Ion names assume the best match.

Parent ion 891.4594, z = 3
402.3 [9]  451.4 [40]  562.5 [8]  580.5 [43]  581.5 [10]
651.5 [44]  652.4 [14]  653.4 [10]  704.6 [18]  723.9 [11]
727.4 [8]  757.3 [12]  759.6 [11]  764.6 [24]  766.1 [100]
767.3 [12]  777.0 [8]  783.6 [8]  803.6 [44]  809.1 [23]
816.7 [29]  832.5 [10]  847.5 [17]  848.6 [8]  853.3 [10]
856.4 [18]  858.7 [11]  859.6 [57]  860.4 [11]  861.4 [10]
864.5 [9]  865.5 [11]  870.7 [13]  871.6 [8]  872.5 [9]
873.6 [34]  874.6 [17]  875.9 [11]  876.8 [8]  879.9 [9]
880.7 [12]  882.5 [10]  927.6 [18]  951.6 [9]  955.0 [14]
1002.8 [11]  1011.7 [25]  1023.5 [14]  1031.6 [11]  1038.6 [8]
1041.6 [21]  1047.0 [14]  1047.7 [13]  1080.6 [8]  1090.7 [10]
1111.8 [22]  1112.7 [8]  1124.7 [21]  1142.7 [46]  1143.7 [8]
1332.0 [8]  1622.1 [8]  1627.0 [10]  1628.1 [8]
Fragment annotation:
ion	m/z
y1	451.4
y2	580.5
y3	651.5
y4	764.6
y5	927.6
y6	1090.7
y10++	766.1
y11++	816.7
b3	704.6
b4	803.6
b4++	402.3
b6	1041.6
b7	1142.7
b12++	873.6
b13++	955.0
b14++	1011.7
b15++	1047.0
b16++	1111.8
y2-H2O	562.5
b7-H2O	1124.7
b12-H2O++	864.5
b14-H2O++	1002.8
y2 iso1	581.5
y3 iso1	652.4
b7 iso1	1143.7
Likeliest peptide: [+304.2071]-HYVVC[+47.9847]STPQSQYYLAEK[+304.2071], probability 0.85
Modifications: a TMTpro tag on the N-terminus, trioxidation on C5 and a TMTpro tag on K17; Monoisotopic mass: 2671.3449 Da; Precursor error: +4.3 ppm; Share of listed intensity explained: 58%; Bond coverage: 10 of 16; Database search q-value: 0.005; Protein: Tyrosine-protein kinase BTK (BTK, Q06187); Species: Homo sapiens; Precursor neutral mass: 2671.356 Da; Residues whose order the peaks leave open: H1-V3, C5-S6, P8-Q11

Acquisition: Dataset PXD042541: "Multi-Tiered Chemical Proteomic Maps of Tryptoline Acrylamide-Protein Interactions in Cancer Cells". Sample source (organism): Homo sapiens. Sample details: strain: Ramos; material: cells. Enzymatic digestion was performed using trypsin. Fragmented by CID. Fragment m/z values are accurate only to about 0.5.